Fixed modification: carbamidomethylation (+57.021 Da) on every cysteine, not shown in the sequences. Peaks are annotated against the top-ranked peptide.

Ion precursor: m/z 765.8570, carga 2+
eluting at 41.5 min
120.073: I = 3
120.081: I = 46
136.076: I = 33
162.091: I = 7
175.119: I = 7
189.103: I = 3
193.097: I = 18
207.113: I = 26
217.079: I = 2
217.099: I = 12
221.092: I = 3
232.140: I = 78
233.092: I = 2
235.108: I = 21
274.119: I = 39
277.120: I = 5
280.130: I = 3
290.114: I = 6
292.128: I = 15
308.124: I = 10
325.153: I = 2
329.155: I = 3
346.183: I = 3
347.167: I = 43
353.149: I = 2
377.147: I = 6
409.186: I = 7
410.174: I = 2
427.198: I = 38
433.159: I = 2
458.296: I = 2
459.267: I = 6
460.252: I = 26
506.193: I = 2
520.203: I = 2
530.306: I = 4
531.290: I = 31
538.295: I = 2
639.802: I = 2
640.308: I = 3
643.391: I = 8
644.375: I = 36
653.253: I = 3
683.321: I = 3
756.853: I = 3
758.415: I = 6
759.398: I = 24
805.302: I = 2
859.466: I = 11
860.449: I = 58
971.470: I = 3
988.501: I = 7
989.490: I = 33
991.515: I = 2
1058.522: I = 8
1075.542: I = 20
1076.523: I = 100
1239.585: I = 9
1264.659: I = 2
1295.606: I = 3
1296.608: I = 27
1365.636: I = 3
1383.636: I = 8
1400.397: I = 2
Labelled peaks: 175.119 y1 +R; 232.140 y2 +G; 347.167 y3 +N[Deamidated]; 460.252 y4 +L; 531.290 y5 +A; 644.375 y6 +L; 759.398 y7 +D; 860.449 y8 +T; 989.490 y9 +E; 1076.523 y10 +S; 1239.585 y11 +Y; 1296.608 y12 +G; 1383.636 y13 +S; 235.108 b2 +FS; 292.128 b3 +G; 329.155 y3-H2O; 639.802 y12-H2O++; 1365.636 y13-H2O; 683.321 y13-H2O++; 217.099 b2-H2O; 274.119 b3-H2O; 653.253 b6-H2O; 207.113 a2; 756.853 precursor-H2O++; 193.097 GY-CO internal; 221.092 GY internal; 290.114 SGY-H2O internal; 308.124 SGY internal; 433.159 SETD internal; 120.081 imm F; 136.076 imm Y; 640.308 y12-H2O++ iso1
Putative peptide: FSGYSETDLALN[Deamidated]GR (prob. 99%)
PTMs: deamidation on N12
Calculated monoisotopic mass: 1529.6998 Da
Mass error: -0.2 ppm
Share of listed intensity explained: 80%
Protein match: Zona pellucida-like domain-containing protein 1 (ZPLD1, Q8TCW7)
Protein positions: 60-73
Measured neutral mass: 1529.699 Da
Stretches of unproven order: none

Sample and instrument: Sampled organism(s): Homo sapiens. Frag. method: HCD.